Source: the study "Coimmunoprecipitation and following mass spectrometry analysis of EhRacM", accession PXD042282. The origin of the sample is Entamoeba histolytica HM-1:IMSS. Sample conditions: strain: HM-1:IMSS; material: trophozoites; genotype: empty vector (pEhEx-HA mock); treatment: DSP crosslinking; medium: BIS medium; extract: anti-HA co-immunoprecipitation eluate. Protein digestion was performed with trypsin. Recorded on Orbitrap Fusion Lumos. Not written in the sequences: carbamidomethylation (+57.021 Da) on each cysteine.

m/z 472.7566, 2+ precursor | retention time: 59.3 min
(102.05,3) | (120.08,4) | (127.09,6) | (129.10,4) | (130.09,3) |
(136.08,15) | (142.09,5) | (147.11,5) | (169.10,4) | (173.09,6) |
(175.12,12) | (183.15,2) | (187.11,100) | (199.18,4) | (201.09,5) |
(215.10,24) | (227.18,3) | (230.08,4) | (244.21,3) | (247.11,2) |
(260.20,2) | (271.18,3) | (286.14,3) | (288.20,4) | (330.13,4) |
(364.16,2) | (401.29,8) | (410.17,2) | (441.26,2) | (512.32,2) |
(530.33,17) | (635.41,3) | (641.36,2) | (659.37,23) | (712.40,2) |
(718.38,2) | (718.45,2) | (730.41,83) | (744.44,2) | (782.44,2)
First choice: DVAEELLR (0.99)
PTMs: none
Elemental formula: C40H69N11O15
Calculated monoisotopic mass: 943.4975 Da
Share of listed intensity explained: 80%
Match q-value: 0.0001
Source protein: TNase-like domain-containing protein (EHI_005150, C4M0A8)
Fragment annotation: [(102.05, "imm(E)"), (173.09, "int(AE-CO)"), (175.12, "y1"), (187.11, "a2"), (199.18, "int(LL-CO)"), (201.09, "int(AE)"), (215.10, "b2"), (227.18, "int(LL)"), (271.18, "y2-NH3"), (286.14, "b3"), (288.20, "y2"), (330.13, "int(AEE)"), (401.29, "y3"), (512.32, "y4-H2O"), (530.33, "y4"), (641.36, "y5-H2O"), (659.37, "y5"), (712.40, "y6-H2O"), (730.41, "y6")]